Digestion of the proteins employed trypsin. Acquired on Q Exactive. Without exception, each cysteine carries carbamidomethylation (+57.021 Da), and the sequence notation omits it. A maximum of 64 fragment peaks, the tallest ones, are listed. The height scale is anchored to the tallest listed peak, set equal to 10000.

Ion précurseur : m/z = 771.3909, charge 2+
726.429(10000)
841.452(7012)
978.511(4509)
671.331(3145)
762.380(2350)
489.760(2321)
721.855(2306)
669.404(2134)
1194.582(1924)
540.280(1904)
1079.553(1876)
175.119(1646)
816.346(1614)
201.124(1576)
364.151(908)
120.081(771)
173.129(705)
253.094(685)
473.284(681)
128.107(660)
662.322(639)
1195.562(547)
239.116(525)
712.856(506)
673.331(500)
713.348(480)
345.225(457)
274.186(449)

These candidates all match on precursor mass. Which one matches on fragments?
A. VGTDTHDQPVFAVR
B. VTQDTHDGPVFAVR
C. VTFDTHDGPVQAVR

The answer is C. How many b and y ions does each candidate match? 4 for A, 6 for B and 16 for C.

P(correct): 0.99
Ion assignments: [(120.08, "imm F"), (173.13, "a2"), (175.12, "y1"), (201.12, "b2"), (239.12, "internal TH"), (253.09, "internal HD"), (274.19, "y2"), (345.23, "y3"), (364.15, "internal TFD"), (473.28, "y4"), (489.76, "y9(2+)"), (540.28, "y10(2+)"), (662.32, "y12-18(2+)"), (669.40, "y6"), (671.33, "y12(2+)"), (712.86, "y13-18(2+)"), (713.35, "y13-17(2+)"), (721.86, "y13(2+)"), (726.43, "y7"), (762.38, "precursor-18(2+)"), (816.35, "b7"), (841.45, "y8"), (978.51, "y9"), (1079.55, "y10"), (1194.58, "y11")]